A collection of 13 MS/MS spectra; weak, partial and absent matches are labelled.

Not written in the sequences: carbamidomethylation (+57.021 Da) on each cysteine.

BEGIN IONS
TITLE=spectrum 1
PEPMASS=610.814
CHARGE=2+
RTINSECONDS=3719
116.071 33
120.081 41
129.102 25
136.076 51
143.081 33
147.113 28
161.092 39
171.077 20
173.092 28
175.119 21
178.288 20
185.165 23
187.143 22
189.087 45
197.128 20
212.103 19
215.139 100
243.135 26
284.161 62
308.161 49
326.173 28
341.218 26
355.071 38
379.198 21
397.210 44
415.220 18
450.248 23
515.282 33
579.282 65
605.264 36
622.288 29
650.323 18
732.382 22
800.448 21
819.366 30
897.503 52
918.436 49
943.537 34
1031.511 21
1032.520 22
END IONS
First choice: none found

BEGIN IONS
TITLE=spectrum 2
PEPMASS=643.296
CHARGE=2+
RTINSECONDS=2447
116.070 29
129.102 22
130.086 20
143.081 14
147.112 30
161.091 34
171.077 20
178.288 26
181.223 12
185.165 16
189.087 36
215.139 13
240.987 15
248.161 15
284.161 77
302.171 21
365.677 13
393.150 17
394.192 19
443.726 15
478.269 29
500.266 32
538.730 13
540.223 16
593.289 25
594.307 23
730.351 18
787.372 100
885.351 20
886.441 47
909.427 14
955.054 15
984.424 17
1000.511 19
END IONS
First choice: no confident match

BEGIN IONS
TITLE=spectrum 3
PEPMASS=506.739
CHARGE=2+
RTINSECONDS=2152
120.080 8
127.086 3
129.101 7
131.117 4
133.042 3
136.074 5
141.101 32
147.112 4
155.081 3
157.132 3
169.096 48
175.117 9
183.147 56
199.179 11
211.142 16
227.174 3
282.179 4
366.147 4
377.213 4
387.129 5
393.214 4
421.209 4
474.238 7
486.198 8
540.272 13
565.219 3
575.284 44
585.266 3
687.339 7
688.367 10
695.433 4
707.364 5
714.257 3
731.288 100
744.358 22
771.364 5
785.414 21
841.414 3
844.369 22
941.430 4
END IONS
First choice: no reliable match

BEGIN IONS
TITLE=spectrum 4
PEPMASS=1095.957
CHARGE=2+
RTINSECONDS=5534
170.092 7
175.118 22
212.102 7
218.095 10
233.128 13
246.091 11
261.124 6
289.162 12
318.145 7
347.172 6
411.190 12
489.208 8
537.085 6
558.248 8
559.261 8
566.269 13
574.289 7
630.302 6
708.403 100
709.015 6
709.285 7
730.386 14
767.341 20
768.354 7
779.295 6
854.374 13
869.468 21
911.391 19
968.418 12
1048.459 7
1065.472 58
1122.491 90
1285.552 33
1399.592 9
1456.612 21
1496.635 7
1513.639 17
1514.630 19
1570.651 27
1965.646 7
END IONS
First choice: not identified

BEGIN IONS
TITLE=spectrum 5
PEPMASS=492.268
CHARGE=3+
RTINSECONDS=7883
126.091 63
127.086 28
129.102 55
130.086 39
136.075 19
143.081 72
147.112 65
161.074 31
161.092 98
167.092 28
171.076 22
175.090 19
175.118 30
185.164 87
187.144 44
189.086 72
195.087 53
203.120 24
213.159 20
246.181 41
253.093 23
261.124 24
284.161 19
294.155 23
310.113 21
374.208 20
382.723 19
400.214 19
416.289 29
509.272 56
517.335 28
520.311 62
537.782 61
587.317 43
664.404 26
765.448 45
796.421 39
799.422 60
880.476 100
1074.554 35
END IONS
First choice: not identified

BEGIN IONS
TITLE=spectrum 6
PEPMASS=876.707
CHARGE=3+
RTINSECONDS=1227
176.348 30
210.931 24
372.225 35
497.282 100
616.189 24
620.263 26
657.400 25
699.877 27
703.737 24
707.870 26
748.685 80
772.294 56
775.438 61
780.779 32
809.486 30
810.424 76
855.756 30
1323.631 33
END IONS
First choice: EDGNEEDKENQGDETQGQQPPQR
ID confidence: 0.60
Other candidates: none
Interpreted peaks: 497.282 -> y4, 810.424 -> y7

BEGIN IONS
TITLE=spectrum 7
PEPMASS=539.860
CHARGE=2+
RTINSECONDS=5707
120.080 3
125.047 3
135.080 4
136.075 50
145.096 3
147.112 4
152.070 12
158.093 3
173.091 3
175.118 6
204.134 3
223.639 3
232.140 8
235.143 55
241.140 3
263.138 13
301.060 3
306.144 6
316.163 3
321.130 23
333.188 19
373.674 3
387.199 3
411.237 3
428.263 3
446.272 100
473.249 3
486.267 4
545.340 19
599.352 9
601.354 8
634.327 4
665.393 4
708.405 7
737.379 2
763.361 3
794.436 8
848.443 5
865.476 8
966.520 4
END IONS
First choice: not identified

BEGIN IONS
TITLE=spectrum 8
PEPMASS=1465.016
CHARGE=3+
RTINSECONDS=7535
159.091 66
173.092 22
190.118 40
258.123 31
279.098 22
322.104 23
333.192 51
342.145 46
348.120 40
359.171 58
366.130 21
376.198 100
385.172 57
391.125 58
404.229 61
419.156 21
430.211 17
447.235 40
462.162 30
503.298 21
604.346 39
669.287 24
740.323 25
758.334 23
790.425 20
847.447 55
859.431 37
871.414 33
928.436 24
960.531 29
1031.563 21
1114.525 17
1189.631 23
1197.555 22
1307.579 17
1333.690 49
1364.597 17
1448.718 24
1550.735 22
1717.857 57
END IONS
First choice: none found

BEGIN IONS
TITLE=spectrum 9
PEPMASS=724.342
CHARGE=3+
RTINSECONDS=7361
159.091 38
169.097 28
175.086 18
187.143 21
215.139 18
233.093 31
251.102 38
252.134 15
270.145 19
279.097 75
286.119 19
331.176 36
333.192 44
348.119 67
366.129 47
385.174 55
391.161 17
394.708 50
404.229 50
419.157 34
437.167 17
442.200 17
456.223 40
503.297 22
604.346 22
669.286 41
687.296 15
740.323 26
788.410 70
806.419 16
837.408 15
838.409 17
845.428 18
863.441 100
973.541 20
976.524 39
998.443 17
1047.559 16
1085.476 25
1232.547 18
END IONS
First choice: no confident match

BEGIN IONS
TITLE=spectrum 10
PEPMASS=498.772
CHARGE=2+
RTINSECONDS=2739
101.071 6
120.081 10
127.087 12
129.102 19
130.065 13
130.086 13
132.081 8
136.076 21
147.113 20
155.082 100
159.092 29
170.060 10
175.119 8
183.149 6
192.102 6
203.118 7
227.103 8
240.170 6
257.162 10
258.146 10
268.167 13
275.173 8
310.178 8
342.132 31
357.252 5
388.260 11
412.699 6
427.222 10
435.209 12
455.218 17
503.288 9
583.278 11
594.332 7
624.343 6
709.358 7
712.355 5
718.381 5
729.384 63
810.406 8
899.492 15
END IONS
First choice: PGLPEDLQK
ID confidence: 0.90
Other candidates: none
Monoisotopic mass: 995.5288 Da
Residues the ladder does not order: P4-E5
Interpreted peaks: 147.113 -> y1, 275.173 -> y2, 388.260 -> y3, 503.288 -> y4, 729.384 -> y6, 899.492 -> y8, 155.082 -> b2, 268.167 -> b3, 129.102 -> y1-H2O, 130.086 -> y1-NH3, 257.162 -> y2-H2O, 258.146 -> y2-NH3, 712.355 -> y6-NH3, 127.087 -> a2, 240.170 -> a3, 227.103 -> int(PE), 342.132 -> int(PED), 455.218 -> int(LPED), 583.278 -> int(PEDLQ), 101.071 -> imm Q

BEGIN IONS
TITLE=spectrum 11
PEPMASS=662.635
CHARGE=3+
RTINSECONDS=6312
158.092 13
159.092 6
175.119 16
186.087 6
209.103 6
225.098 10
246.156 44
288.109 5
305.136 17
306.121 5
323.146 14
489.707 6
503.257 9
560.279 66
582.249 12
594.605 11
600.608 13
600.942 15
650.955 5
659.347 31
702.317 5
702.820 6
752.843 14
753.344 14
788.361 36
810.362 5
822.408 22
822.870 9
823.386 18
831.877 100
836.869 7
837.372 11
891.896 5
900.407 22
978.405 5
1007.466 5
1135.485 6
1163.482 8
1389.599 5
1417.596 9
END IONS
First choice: not identified

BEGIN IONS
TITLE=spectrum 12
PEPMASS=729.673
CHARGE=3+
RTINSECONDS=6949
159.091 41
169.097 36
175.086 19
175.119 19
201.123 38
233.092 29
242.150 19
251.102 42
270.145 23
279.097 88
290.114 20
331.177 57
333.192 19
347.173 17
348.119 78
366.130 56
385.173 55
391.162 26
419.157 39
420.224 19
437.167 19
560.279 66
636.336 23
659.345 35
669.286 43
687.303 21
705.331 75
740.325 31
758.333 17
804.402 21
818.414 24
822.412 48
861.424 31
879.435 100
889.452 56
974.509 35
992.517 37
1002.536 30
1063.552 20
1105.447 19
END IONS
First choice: unassigned

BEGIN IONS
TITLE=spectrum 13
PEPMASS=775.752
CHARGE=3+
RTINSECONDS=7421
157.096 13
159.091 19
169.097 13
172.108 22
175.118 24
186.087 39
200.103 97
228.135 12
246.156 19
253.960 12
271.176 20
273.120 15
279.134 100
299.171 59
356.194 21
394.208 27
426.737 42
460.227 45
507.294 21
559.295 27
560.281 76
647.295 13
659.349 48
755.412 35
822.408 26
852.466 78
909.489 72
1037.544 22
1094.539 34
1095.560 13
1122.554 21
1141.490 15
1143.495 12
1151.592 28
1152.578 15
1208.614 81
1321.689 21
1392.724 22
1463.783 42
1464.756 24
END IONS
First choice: not identified

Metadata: The sample is from Homo sapiens. The study asks how the spirocyclic dimer SpiD3 kills chronic lymphocytic leukemia cells. For this dataset, a CLL cell line was incubated with an alkyne-tagged analog of the compound, and lysates were click-labelled with biotin azide. Bound proteins were enriched on streptavidin and identified by LC-MS/MS to map covalent protein targets. enzyme=trypsin. Setup: Orbitrap Fusion Lumos, HCD.